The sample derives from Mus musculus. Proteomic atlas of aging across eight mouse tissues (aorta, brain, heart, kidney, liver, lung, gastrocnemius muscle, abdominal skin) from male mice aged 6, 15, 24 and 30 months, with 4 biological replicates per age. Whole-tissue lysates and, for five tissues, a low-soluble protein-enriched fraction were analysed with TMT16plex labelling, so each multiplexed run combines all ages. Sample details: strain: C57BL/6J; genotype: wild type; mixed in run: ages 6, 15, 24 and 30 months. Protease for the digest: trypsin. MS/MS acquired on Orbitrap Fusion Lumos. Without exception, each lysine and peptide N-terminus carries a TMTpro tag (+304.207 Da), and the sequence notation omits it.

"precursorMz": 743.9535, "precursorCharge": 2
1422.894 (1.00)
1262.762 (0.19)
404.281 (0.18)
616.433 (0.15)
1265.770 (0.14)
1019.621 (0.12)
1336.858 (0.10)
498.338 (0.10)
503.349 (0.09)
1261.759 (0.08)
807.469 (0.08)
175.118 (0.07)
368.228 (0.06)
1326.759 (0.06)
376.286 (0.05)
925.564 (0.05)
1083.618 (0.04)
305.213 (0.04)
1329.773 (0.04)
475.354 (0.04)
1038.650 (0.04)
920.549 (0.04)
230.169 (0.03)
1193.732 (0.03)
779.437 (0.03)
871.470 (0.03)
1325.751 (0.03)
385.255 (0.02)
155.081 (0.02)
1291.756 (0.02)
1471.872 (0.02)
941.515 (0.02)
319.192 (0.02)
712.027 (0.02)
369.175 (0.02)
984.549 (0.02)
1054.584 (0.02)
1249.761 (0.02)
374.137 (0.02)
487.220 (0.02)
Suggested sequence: VVLPM(ox)ELPIR
Assignment confidence: very high
Molecular formula: C62[13C]7H120N14[15N]2O17S
Monoisotopic mass: 1485.8914 Da
Precursor mass error: +0.7 ppm
Explained intensity: 39%
Bond coverage: 6 of 9
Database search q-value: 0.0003
Observed mass: 1485.892 Da
Order not shown by the fragments: P4-E6, P8-I9
Peak labels:
404.281	b1
616.433	b3
1019.621	y9-CH4SO
498.338	y4
503.349	b2
807.469	y7-CH4SO
175.118	y1
368.228	y3-NH3
376.286	a1
925.564	b6-CH4SO
1083.618	y9
305.213	tag ion
475.354	a2
1038.650	b7-CH4SO
920.549	y8-CH4SO
871.470	y7
385.255	y3
984.549	y8
374.137	PM(ox)E internal
487.220	LPM(ox)E internal